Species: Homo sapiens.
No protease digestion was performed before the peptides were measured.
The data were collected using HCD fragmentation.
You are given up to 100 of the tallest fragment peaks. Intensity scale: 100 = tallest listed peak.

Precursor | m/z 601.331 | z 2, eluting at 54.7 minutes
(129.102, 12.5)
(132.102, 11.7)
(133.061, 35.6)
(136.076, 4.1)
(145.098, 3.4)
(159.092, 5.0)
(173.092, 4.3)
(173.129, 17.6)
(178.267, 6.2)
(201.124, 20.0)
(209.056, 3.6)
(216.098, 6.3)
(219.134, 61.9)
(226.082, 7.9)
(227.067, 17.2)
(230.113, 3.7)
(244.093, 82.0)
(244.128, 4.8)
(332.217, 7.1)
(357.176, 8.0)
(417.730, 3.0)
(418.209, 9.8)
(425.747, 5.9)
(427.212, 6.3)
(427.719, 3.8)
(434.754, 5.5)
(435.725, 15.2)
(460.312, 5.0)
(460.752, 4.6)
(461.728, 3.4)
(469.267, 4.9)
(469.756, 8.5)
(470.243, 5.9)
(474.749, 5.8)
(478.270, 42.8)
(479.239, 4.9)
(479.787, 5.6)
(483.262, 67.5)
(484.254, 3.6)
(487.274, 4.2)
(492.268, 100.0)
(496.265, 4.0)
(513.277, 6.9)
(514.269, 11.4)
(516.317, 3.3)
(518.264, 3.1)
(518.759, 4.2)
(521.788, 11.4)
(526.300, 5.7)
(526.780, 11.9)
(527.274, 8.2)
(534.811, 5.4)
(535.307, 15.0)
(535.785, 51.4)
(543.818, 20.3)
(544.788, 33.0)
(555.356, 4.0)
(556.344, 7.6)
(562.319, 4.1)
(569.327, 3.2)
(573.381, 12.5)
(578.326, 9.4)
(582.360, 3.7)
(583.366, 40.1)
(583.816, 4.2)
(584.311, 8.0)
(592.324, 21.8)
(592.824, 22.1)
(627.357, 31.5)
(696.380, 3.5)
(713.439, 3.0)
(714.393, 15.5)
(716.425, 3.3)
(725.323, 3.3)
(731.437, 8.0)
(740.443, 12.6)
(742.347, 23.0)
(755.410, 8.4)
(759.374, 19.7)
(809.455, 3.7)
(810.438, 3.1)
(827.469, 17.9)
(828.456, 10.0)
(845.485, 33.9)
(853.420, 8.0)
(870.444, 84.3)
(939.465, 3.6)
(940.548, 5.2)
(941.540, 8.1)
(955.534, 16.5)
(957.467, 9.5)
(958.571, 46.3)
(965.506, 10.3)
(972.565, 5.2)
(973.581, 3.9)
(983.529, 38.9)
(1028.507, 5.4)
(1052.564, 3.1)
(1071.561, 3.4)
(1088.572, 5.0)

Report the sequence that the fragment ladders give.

Taking the precursor at m/z 601.331 with its charge of 2+, we get a neutral mass of 1200.647 Da.

y-ion ladder, read starting at the C-terminus, from H2O plus a proton (19.018):
y1 132.102: +113.084 = L/I
y2 219.134: +87.032 = S
y3 332.217: +113.083 = L/I
y4 460.312: +128.095 = K
y6 731.437: +271.125 = perhaps D + R (order unknown)
y7 845.485: +114.048 = N
y8 958.571: +113.086 = L/I
Gap between the last y ion and the whole peptide (MH+): 243.08 = perhaps D + Q, or E + N, or G + W (order unknown)

b series, N-terminal residue first, counted from a proton (1.007):
b2 244.093: +243.086 = perhaps D + Q, or E + N, or G + W (order unknown)
b3 357.176: +113.083 = L/I
b 742.347: +385.171 = residues left unassigned
b 870.444: +128.097 = K
b 983.529: +113.085 = L/I
Whole peptide (MH+, less water) minus the last b ion: 200.12 = perhaps L/I + S, or T + V (order unknown)

Combined: [243.086 Da]LN[271.125 Da]KLSL. These steps give only the mass of each gap. L stands for leucine or isoleucine, which have the same mass.

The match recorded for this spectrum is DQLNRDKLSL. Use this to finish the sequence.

DQ weighs 243.086, for the gap of 243.086.
RD weighs 271.128, for the gap of 271.125.
The whole peptide comes to 1200.646 Da, against 1200.647 measured.

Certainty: 0.99
Explained peaks: 132.102 [y(1)], 201.124 [y(2)-18], 216.098 [a(2)], 219.134 [y(2)], 226.082 [b(2)-18], 227.067 [b(2)-17], 244.093 [b(2)], 244.128 [int(DK)], 332.217 [y(3)], 357.176 [b(3)], 427.212 [b(7)-17(2+)], 435.725 [b(7)(2+)], 460.312 [y(4)], 479.787 [y(8)(2+)], 483.262 [b(8)-18(2+)], 492.268 [b(8)(2+)], 526.780 [b(9)-18(2+)], 527.274 [b(9)-17(2+)], 534.811 [y(9)-18(2+)], 535.307 [y(9)-17(2+)], 535.785 [b(9)(2+)], 543.818 [y(9)(2+)], 592.324 [p-18(2+)], 592.824 [p-17(2+)], 713.439 [y(6)-18], 725.323 [b(6)-17], 731.437 [y(6)], 742.347 [b(6)], 827.469 [y(7)-18], 828.456 [y(7)-17], 845.485 [y(7)], 853.420 [b(7)-17], 870.444 [b(7)], 940.548 [y(8)-18], 941.540 [y(8)-17], 955.534 [a(8)], 958.571 [y(8)], 965.506 [b(8)-18], 983.529 [b(8)]